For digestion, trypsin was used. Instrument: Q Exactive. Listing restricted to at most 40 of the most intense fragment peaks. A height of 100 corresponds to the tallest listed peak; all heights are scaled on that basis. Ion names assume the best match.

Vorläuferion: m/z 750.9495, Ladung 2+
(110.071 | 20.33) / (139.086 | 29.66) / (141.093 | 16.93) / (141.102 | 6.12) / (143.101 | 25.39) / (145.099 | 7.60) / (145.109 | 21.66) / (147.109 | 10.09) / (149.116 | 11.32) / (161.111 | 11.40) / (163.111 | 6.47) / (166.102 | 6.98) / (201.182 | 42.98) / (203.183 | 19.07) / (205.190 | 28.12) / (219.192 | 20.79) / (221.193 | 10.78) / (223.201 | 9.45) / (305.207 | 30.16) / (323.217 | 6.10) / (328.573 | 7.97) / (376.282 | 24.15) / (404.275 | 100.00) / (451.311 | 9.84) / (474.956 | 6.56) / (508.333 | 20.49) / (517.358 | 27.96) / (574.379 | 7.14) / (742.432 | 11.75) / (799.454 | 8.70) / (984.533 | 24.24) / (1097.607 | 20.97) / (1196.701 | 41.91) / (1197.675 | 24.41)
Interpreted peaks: 305.207 (intact tag), 376.282 (a1), 404.275 (b1), 451.311 (y1), 508.333 (y2), 517.358 (b2), 574.379 (b3), 742.432 (y4), 799.454 (y5), 984.533 (y7), 1097.607 (y8)
Interpretation: [iTRAQ8plex]-VLGQGSFGK[iTRAQ8plex] (prob. 0.99)
Molecular formula: C54[13C]14H113N17[15N]2O18 | Calculated mass: 1499.8921 Da | Mass error: -5.1 ppm | Observed mass: 1499.884 Da